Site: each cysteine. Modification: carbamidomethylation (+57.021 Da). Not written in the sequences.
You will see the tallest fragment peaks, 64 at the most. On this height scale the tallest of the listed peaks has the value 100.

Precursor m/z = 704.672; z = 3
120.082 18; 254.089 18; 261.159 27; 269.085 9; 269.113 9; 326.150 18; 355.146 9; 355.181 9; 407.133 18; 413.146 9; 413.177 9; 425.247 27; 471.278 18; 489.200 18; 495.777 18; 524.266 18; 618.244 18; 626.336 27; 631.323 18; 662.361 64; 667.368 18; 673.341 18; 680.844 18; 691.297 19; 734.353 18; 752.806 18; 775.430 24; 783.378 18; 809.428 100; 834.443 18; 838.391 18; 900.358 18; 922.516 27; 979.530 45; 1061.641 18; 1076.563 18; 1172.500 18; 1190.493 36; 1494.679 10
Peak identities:
  809.428 y6
  662.361 y5
  979.530 y8
  1190.493 b11
  261.159 internal IF
  922.516 y7
  120.082 F immonium
Hits:
#1 LDTATNDWTDGIFSTLWR: 60%

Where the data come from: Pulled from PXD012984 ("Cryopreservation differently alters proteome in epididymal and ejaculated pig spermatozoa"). Organism(s): Sus scrofa domesticus. Sperm pellets extracted in urea/thiourea/CHAPS buffer, cleaned by 1D SDS-PAGE, in-gel trypsin digestion; nanoLC C18 180 min gradient on TripleTOF 5600, data-dependent acquisition for the spectral library and SWATH for quantification. The sample was digested using trypsin. Measurements were performed with TripleTOF 5600 as the instrument.